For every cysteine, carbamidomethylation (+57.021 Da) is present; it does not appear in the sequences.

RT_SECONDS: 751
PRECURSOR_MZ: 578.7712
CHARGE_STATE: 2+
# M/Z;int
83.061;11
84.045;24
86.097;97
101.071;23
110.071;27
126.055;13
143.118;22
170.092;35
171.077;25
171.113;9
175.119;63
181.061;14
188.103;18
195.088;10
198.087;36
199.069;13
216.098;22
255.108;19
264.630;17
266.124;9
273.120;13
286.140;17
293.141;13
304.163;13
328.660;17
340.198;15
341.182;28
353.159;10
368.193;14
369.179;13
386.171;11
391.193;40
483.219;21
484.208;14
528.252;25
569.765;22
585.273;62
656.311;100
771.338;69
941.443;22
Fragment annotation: 656.311 -> y(6) | 86.097 -> immonium L/I | 771.338 -> y(7) | 175.119 -> y(1) | 585.273 -> y(5) | 391.193 -> y(3) | 198.087 -> b(2)-18 | 110.071 -> immonium H | 528.252 -> y(4) | 84.045 -> immonium E-18 | 101.071 -> a(1) | 569.765 -> precursor-18^2+ | 941.443 -> y(9) | 216.098 -> b(2) | 143.118 -> internal GL-28 | 483.219 -> b(5)-18 | 255.108 -> b(3)-18 | 188.103 -> a(2) | 328.660 -> y(6)^2+ | 286.140 -> internal GLD | 484.208 -> b(5)-17 | 368.193 -> b(4)-18 | 273.120 -> b(3) | 199.069 -> b(2)-17 | 304.163 -> y(2) | 293.141 -> y(5)^2+ | 369.179 -> b(4)-17 | 386.171 -> y(7)^2+ | 195.088 -> internal GH | 353.159 -> internal AGHS | 171.113 -> internal GL | 266.124 -> internal AGH
Candidates, best first:
#1 QSGLDAGHSER | 99%
Mods: none
Elemental formula: C45H73N17O19
Mass error: +0.8 ppm
Intensity explained: 85%
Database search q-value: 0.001
Neutral mass: 1155.528 Da
Cleavage: one end was not made by the enzyme

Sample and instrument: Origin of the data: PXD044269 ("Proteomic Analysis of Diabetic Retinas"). The sample was prepared from Mus musculus. Sample conditions: strain: C57BL/6J; material: retina; extract: global proteome (no glycan enrichment). The protein sample was treated with trypsin for digestion. Acquisition details: instrument LTQ Orbitrap Velos, fragmentation HCD.